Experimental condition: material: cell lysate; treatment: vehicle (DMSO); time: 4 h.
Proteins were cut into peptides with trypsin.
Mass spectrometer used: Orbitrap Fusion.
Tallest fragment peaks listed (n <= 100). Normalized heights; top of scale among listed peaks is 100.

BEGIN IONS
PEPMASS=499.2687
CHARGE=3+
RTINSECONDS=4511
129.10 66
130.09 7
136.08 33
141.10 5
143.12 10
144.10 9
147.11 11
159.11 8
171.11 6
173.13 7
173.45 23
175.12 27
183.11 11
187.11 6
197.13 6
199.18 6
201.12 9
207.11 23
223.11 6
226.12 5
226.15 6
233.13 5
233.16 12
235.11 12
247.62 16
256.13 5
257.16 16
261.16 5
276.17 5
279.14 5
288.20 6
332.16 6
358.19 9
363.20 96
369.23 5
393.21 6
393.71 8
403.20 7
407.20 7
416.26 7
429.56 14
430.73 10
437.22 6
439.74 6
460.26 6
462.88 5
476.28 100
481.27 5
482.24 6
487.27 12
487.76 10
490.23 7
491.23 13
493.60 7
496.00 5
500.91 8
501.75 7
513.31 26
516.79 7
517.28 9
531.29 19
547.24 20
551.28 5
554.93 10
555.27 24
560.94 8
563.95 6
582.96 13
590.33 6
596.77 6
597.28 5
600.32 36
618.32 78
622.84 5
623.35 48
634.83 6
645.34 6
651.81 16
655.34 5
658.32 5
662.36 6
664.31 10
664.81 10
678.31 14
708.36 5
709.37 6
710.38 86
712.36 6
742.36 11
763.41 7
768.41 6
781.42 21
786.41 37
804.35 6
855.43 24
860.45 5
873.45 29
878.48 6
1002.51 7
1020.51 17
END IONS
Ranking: {"KPYAASPASFISTR": "near certain, 99%"}
Chemical formula: C68H106N18O20
Error: +0.8 ppm
Backbone bonds with an ion: 11 of 13
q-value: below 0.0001
From protein: Transketolase C-terminal domain-containing protein (WMQ36_01995, A0ABV1D145)
Position in protein: 71-84
Stretches of unproven order: K1-P2, Y3-A4
Explained peaks:
imm Y 136.08
int. IS-CO 173.13
y1 175.12
int. IS-H2O 183.11
int. IS 201.12
int. YA-CO 207.11
b2 226.15
int. FI-CO 233.16
int. YA 235.11
int. ASP 256.13
int. FI 261.16
y2 276.17
int. PYA 332.16
b7²⁺ 358.19
y3 363.20
b8²⁺ 393.71
int. PYAA 403.20
y8-H2O²⁺ 430.73
b9²⁺ 437.22
y8²⁺ 439.74
b4 460.26
y4 476.28
int. PYAAS 490.23
precursor-NH3³⁺ 493.60
b10-H2O²⁺ 501.75
b5 531.29
a6 590.33
b6-H2O 600.32
b6 618.32
y5 623.35
y6 710.38
y7-H2O 763.41
b8-H2O 768.41
y7 781.42
b8 786.41
b9-H2O 855.43
y8-H2O 860.45
b9 873.45
y8 878.48
b10-H2O 1002.51
b10 1020.51